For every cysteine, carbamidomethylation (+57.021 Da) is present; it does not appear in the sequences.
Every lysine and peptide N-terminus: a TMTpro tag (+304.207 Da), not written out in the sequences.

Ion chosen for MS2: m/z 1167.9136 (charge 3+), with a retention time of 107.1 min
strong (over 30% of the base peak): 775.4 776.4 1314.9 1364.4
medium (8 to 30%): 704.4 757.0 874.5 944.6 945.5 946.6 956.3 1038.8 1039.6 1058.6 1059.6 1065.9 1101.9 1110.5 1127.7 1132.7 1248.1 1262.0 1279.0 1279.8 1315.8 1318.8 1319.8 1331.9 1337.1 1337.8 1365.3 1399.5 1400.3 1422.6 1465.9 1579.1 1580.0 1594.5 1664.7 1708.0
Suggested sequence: LLCGPVSTSVFLEDCSDCVLAVACQQLR (0.90)
Modifications: only the fixed ones
Molecular formula: C142[13C]7H246N38[15N]2O48S4
Theoretical neutral mass: 3500.7097 Da
Cleavages seen: 12 of 27
Source protein: Tubulin-specific chaperone C (TBCC, Q15814)
Residues: 235-262
Species: Homo sapiens
Measured neutral mass: 3500.719 Da
Order taken from the database: L1-V6, S7-T8, S9-V10, D14-V19, C24-L27
Assignments: 775.4 = y(6), 1364.4 = b(22)++, 1314.9 = b(21)++, 776.4 = y(6) M+1, 945.5 = y(8), 1318.8 = b(10), 874.5 = y(7), 704.4 = y(5), 944.6 = b(6), 1579.1 = b(12), 1132.7 = b(8), 1279.8 = y(22)++, 1058.6 = y(9), 1580.0 = b(12) M+1, 1319.8 = b(10) M+1, 1664.7 = b(27)++, 946.6 = y(8) M+1, 1465.9 = b(11), 1059.6 = y(9) M+1, 1708.0 = b(13)

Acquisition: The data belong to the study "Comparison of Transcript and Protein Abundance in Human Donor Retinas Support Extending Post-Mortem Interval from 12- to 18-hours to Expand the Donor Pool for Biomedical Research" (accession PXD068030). This one is from Homo sapiens. Experimental condition: material: retina (macular punch inferior to fovea); mixed in multiplex: post-mortem interval 12 h and 18 h, 7 donors; fraction: high pH fraction 29% acetonitrile. The digestion used trypsin. MS2 spectra: CID, acquired on Orbitrap Eclipse. MS2 resolution: low (0.5 m/z tolerance).